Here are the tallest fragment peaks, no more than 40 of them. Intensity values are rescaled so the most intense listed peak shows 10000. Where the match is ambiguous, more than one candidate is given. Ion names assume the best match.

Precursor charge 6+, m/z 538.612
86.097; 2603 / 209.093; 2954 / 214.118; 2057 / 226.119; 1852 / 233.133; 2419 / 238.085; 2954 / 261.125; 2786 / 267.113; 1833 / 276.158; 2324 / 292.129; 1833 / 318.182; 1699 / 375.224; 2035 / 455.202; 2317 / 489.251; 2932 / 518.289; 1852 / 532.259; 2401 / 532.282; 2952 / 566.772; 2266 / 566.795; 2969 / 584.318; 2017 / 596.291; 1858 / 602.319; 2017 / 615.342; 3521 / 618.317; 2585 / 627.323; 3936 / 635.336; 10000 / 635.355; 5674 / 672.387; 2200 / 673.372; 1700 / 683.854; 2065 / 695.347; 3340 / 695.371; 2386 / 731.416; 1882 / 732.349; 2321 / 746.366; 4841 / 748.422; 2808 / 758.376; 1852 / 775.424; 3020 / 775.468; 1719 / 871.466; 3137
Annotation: 635.34 (y5), 209.09 (b2-NH3), 489.25 (y25^6), 748.42 (y6), 86.10 (imm. L/I), 618.32 (y5-NH3), 695.37 (b13-H2O++), 276.16 (y2), 683.85 (y11++), 375.22 (y3), 226.12 (b2)
Interpretation: QPAVSHPGHRPDKEPNLTYEPQLPYVEK
Probability: 60%
Neutral mass: 3225.628 Da

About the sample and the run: The sample comes from Homo sapiens. Deep single-shot proteome profiling of a human induced pluripotent stem cell line using a two-meter monolithic silica C18 capillary column without prefractionation. There are no experimental groups; runs appear to be repeated analyses of three samples. Digestion of the proteins employed trypsin. Spectra were acquired on TripleTOF 5600.